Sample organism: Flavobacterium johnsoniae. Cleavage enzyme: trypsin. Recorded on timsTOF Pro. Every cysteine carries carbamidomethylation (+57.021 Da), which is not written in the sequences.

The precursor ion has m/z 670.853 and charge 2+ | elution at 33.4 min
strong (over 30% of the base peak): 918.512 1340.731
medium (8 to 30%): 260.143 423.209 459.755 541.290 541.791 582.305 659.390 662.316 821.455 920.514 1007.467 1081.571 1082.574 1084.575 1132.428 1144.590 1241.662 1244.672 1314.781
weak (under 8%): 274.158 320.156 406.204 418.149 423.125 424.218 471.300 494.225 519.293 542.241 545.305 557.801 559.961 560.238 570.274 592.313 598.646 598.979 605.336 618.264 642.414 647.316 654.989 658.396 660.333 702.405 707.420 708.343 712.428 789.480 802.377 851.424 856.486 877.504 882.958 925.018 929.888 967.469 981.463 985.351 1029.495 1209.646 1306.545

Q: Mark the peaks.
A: 545.305: y5, 658.396: y6 +I, 821.455: y7 +Y, 918.512: y8 +P, 459.755: y8++, 1081.571: y9 +Y, 541.290: y9++, 605.336: y10++ +K, 260.143: b2 +MK, 423.209: b3 +Y, 1082.574: y9 isotope

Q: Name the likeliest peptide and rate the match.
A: MKYPYIEIAGR
Confidence: very high

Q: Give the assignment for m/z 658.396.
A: That peak, m/z 658.396, is y6: the last 6 residues (IEIAGR), charge 1+.